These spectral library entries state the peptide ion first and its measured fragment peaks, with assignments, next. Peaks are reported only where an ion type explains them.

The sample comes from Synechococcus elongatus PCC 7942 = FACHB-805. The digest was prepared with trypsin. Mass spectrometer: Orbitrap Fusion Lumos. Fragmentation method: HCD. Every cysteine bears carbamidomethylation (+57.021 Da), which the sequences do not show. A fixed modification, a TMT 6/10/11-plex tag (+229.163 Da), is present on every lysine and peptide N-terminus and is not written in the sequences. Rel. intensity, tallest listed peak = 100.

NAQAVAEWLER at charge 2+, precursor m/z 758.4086
112.087	9	immonium R-NH3
158.092	9	y1-NH3
159.092	69	immonium W
175.119	100	y1
201.087	8	int(AE)
230.170	84	tag ion
243.134	7	int(LE)
272.176	7	int(WL-CO)
287.135	15	y2-NH3
300.171	5	int(WL)
304.162	9	y2
316.129	5	int(EW)
316.219	17	a1
344.213	51	b1
387.166	6	int(AEW)
387.256	21	a2
400.219	10	y3-NH3
415.251	27	b2
417.245	9	y3
515.314	10	a3
543.309	37	b3
586.302	5	y4-NH3
586.350	7	a4
603.325	37	y4
614.346	45	b4
685.419	5	a5
713.414	35	b5
732.369	7	y5
749.403	6	precursor-H2O++
749.898	34	precursor-NH3++
784.452	27	b6
803.405	15	y6
885.501	6	a7
902.473	16	y7
913.495	62	b7
973.510	22	y8
1071.584	4	a8
1099.573	14	b8
1101.569	19	y9
1172.607	23	y10
1212.657	6	b9
ID confidence: almost certain, 99%

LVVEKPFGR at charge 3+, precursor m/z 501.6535
112.087	12	immonium R-NH3
158.093	14	y1-NH3
175.119	49	y1
215.114	8	y2-NH3
230.170	100	tag ion
232.141	6	y2
315.260	21	a1
343.255	35	b1
362.182	6	y3-NH3
414.328	5	a2
417.264	33	y5++
442.323	33	b2
459.235	18	y4-NH3
476.262	31	y4
481.785	6	y6++
482.286	7	y6++ isotope
514.350	76	b5++
531.320	18	y7++
541.391	18	b3
580.853	38	y8++
581.355	40	y8++ isotope
636.410	12	b7++
636.913	13	b7++ isotope
670.433	18	b4
833.522	5	y5
962.563	9	y6
1061.633	11	y7
1160.699	6	y8
1161.699	6	y8 isotope
ID confidence: almost certain, 99%

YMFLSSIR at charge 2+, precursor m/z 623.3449
120.081	9	immonium F
175.119	29	y1
230.170	100	tag ion
271.178	7	y2-NH3
393.235	6	b1
524.274	5	b2
575.352	5	y5
671.342	9	b3
784.428	4	b4
853.454	6	y7
871.458	6	b5
958.488	4	b6
ID confidence: almost certain, 99%

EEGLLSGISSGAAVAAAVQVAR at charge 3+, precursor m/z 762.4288
143.118	21	int(GL-CO)
145.061	7	int(SG)
171.113	14	int(GL)
175.119	26	y1
183.113	10	int(LS-H2O)
200.103	6	int(GAA)
201.124	7	int(LS)
214.083	16	int(SSG-H2O)
214.119	5	int(AAA)
216.098	12	int(SGA)
228.135	10	int(VQ)
230.171	9	tag ion
232.093	9	int(SSG)
240.135	10	int(LSG-H2O)
242.150	10	int(AAV)
246.156	9	y2
258.145	9	int(LSG)
287.135	7	int(SGAA)
299.172	8	int(AVQ)
303.130	8	int(SSGA)
313.188	8	int(AAVA)
345.177	6	int(SGIS)
345.225	7	y3
359.213	5	b1
370.209	5	int(AAVQ)
473.283	15	y4
488.256	6	b2
545.278	17	b3
572.352	19	y5
630.371	9	a4
643.390	32	y6
658.362	68	b4
714.426	56	y7
771.446	48	b5
785.464	100	y8
858.478	26	b6
884.532	48	y9
897.488	13	b7-H2O
915.500	95	b7
955.569	35	y10
1000.589	7	a8
1026.607	11	y11
1028.584	28	b8
1083.628	18	y12
1115.615	7	b9
1170.660	12	y13
1257.692	17	y14
1330.707	5	b12
ID confidence: almost certain, 99%